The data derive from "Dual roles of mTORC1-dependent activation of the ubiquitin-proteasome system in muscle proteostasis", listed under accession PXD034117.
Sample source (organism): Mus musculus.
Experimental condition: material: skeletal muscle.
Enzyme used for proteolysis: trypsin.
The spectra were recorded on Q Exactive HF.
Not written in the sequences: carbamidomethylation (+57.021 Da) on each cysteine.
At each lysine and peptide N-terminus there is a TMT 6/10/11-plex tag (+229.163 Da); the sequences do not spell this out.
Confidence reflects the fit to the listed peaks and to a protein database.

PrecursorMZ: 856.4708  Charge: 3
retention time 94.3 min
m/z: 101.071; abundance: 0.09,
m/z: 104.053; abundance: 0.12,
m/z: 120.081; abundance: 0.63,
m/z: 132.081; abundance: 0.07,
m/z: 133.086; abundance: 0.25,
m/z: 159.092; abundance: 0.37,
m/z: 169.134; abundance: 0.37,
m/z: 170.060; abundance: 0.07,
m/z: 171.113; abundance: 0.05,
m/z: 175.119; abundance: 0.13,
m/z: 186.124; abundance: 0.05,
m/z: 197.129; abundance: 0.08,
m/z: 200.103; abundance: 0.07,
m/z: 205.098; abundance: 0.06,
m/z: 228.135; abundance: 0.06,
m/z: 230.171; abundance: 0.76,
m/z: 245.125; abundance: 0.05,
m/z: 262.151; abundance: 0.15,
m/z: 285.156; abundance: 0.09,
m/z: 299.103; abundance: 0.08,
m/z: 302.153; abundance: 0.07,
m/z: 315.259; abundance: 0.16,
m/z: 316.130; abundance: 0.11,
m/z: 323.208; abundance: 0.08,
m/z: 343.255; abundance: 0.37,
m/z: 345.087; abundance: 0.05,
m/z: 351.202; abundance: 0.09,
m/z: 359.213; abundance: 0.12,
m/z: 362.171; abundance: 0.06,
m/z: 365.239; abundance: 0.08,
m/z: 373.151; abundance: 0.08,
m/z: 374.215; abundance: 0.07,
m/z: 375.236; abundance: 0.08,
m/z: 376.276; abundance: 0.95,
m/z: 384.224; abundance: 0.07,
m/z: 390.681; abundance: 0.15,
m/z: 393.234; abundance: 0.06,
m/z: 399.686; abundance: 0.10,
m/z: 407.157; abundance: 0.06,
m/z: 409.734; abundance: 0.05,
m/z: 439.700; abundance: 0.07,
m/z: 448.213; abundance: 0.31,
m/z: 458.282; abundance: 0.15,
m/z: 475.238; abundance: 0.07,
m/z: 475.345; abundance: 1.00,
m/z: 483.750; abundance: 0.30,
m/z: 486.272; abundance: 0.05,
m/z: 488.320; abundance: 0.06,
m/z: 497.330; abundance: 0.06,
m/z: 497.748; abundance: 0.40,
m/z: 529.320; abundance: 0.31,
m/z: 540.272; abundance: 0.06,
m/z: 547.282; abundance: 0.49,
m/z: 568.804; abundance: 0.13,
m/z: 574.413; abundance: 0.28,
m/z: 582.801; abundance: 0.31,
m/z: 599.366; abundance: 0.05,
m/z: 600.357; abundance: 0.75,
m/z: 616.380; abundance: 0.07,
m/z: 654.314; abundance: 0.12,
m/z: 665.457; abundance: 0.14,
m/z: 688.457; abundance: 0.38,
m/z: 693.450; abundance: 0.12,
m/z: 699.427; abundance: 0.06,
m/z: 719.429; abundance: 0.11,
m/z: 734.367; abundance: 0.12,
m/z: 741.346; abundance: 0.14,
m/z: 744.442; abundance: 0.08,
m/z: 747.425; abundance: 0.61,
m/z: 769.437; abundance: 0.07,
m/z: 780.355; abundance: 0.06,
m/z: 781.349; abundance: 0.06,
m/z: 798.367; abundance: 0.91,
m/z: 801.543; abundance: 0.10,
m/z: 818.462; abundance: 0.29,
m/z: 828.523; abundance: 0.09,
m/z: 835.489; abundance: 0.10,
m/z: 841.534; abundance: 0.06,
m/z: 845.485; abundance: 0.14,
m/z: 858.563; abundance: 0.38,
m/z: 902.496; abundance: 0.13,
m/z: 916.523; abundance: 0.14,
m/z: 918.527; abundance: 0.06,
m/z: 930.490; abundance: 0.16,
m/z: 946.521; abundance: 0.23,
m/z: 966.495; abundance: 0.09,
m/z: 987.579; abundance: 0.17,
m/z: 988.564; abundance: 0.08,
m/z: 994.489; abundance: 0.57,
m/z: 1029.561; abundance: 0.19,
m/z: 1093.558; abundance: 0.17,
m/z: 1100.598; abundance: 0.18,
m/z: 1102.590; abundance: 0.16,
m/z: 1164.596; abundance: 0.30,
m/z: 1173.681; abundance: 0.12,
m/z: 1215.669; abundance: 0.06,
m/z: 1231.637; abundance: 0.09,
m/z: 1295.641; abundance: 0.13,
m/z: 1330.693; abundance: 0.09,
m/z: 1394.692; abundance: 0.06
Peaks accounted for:
m/z 475.345: y2
m/z 376.276: y1
m/z 798.367: b5
m/z 230.171: tag ion
m/z 994.489: b7
m/z 858.563: y6
m/z 688.457: y4
m/z 159.092: Imm-W
m/z 1164.596: b9
m/z 574.413: y3
m/z 1029.561: b8-CH4SO
m/z 1100.598: b9-CH4SO
m/z 1093.558: b8
m/z 930.490: b7-CH4SO
m/z 741.346: b4
m/z 1295.641: b10
m/z 734.367: b5-CH4SO
m/z 1173.681: y8
m/z 654.314: b3
m/z 104.053: Imm-M
m/z 801.543: y5
m/z 285.156: internal GLN
m/z 1231.637: b10-CH4SO
m/z 966.495: a7
m/z 373.151: internal WEG
m/z 365.239: a1
m/z 302.153: internal VAM
m/z 384.224: internal GLNV
m/z 841.534: y6-NH3
m/z 393.234: b1
m/z 1394.692: b11
m/z 540.272: b2
m/z 780.355: b5-H2O
Best match: YM(ox)NSGPVVAMVWEGLNVVK [99%]
Chemical formula: C111[13C]8H189N25[15N]2O31S2; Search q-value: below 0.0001; Order not shown by the fragments: P6-V7, W12-E13
Further peaks fit a co-eluting peptide: EVAAFAQFGSDLDAATQQLLSR/3 at m/z 856.45, with y1 175.119, y2 262.151, y3 375.236, b2 458.282, y4 488.320, b3 529.320, b4 600.357, y5 616.380, y6 744.442, b5 747.425, b6 818.462, y7 845.485, y8 916.523, b7 946.521, y10 1102.590, y11 1215.669, y12 1330.693